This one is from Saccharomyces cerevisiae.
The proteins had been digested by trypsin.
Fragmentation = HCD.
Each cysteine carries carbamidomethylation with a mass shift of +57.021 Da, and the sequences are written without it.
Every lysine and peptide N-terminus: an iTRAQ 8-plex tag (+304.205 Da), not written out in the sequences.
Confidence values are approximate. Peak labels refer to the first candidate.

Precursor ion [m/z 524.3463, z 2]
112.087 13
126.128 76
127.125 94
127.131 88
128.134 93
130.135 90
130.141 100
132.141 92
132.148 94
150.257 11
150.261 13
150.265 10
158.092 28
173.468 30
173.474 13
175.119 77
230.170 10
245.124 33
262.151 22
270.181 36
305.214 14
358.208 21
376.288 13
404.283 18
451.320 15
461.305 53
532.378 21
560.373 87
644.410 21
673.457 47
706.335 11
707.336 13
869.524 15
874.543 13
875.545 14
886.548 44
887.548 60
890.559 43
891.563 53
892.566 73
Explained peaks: 175.12 = y1, 262.15 = y2, 644.41 = y6, 404.28 = b1, 461.31 = b2, 560.37 = b3, 673.46 = b4, 158.09 = y1-NH3, 245.12 = y2-NH3, 358.21 = y3-NH3, 376.29 = a1, 532.38 = a3, 270.18 = internal-GVL, 112.09 = immonium R-NH3, 305.21 = whole tag
Sequence: VGVLLSR
Conf.: 99%
Modified residues: only the fixed ones; Elemental formula: C40[13C]7H86N13[15N]O12; Intensity explained: 30%; Backbone bonds with an ion: 6 of 6; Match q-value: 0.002; Observed mass: 1046.678 Da; Order not fixed by the main ion series: none